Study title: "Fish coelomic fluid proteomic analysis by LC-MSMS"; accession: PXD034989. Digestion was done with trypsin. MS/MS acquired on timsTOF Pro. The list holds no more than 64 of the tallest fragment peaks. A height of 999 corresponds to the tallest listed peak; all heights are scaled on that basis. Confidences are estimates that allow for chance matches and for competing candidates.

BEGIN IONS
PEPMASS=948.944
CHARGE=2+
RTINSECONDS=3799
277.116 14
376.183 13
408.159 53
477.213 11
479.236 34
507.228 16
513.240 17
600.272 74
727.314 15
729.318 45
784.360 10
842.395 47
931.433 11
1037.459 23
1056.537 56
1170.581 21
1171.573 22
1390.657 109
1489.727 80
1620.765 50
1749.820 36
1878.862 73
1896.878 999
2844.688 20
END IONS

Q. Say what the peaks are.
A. 376.183 [y3]; 513.240 [y4]; 600.272 [y5]; 729.318 [y6]; 842.395 [y7]; 1056.537 [y9]; 1170.581 [y10]; 1390.657 [y12]; 1489.727 [y13]; 1620.765 [y14]; 1749.820 [y15]; 277.116 [b2]; 408.159 [b3]; 507.228 [b4]; 727.314 [b6]; 1037.459 [b9-18]; 479.236 [a4]; 1896.878 [parent]

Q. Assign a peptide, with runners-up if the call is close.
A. FEMVGYNTLLESHNDK
Assignment confidence: 0.99

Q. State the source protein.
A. Counting factor associated protein D-like (LOC109065972, A0A8C1PCF0, Cyprinus carpio), residues 178 to 193; it is shared, with other genes numbering 8.

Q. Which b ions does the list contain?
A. b2, b3, b4 and b6.